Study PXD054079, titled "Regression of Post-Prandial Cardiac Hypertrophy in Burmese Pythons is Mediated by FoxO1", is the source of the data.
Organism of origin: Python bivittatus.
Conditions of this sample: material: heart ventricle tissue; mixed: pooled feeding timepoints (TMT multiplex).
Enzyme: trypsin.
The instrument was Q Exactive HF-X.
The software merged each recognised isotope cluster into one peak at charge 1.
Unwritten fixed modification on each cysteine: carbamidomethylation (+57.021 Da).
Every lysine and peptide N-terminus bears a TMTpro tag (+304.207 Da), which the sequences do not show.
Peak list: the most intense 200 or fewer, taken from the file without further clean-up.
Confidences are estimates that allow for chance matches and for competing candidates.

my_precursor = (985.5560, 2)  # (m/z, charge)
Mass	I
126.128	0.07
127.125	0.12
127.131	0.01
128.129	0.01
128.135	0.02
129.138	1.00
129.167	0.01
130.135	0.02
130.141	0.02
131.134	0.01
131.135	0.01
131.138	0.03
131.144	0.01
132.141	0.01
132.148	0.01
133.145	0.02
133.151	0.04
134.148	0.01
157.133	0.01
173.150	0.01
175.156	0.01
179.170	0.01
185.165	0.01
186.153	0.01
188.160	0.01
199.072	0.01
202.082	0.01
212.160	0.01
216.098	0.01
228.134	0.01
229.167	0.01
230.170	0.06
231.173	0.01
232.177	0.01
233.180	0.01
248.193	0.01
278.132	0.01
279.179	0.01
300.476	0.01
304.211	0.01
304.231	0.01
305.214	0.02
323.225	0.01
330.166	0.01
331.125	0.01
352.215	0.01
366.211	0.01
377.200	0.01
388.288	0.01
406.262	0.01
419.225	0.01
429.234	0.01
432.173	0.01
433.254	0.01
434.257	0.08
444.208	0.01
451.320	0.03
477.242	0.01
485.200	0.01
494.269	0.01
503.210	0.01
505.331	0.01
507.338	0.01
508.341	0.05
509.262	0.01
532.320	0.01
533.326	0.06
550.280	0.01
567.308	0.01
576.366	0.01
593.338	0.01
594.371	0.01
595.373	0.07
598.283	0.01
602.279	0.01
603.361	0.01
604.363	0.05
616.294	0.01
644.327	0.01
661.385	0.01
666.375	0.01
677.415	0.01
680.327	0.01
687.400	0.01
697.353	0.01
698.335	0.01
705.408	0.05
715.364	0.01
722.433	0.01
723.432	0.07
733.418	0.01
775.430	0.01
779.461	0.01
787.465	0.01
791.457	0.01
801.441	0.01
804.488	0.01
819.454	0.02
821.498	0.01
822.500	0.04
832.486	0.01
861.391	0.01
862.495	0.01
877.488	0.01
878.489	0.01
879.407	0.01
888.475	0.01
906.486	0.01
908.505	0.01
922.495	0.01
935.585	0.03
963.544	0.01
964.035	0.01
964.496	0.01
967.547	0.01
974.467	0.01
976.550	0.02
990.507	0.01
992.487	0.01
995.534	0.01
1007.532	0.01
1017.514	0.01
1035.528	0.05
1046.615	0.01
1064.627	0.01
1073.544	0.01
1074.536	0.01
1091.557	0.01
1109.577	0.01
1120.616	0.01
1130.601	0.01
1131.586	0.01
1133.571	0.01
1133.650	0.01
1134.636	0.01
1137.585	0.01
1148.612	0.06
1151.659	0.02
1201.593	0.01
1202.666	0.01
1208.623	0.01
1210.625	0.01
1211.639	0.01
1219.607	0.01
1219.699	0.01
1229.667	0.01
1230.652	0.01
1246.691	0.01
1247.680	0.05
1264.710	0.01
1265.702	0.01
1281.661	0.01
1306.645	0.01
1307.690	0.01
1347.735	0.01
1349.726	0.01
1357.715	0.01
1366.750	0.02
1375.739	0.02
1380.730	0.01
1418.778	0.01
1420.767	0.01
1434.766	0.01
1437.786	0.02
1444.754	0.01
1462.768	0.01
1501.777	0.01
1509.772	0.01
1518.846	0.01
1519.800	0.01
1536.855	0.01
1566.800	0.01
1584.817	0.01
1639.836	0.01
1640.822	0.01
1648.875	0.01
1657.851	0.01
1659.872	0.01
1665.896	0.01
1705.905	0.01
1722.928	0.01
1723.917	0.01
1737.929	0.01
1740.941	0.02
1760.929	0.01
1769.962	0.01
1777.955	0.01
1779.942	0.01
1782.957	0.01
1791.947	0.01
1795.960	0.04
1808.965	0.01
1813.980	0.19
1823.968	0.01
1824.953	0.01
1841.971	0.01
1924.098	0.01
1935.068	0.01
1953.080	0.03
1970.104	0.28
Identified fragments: tag reporter (126.128), tag reporter (127.125), tag reporter (127.131), tag reporter (128.129), tag reporter (128.135), tag reporter (129.138), tag reporter (130.135), tag reporter (130.141), tag reporter (131.134), tag reporter (131.135), tag reporter (131.138), tag reporter (131.144), tag reporter (132.141), tag reporter (132.148), tag reporter (133.145), tag reporter (133.151), tag reporter (134.148), int. NS (202.082), int. TN (216.098), int. VQ (228.134), intact tag (305.214), int. SEL (330.166), int. NSE (331.125), a1 (406.262), int. SELV (429.234), int. TNSE (432.173), b1 (434.257), int. NSEL (444.208), y1 (451.320), a2 (505.331), y2 (508.341), b2 (533.326), a3 (576.366), y3 (595.373), b3 (604.363), a4 (677.415), b4-H2O (687.400), b4 (705.408), y4 (723.432), a5 (791.457), b5-H2O (801.441), y5-H2O (804.488), b5 (819.454), y5 (822.500), a6 (878.489), b6-H2O (888.475), b6 (906.486), y6 (935.585), p-H2O^2 (976.550), a7 (1007.532), b7-H2O (1017.514), b7 (1035.528), y7-H2O (1046.615), y7 (1064.627), a8 (1120.616), b8-H2O (1130.601), b8-NH3 (1131.586), y8-H2O (1133.650), y8-NH3 (1134.636), b8 (1148.612), y8 (1151.659), b9-H2O (1229.667), b9-NH3 (1230.652), b9 (1247.680), y9 (1265.702), y10-NH3 (1349.726), y10 (1366.750), b10 (1375.739), y11-NH3 (1420.767), y11 (1437.786), b11-H2O (1444.754), b11 (1462.768), b12-H2O (1501.777), y12-H2O (1518.846), b12 (1519.800), y12 (1536.855), p (1970.104)
Candidates, best first:
* EVATNSELVQSGK (almost certain)
Monoisotopic mass: 1969.0977 Da | Precursor error: -0.1 ppm | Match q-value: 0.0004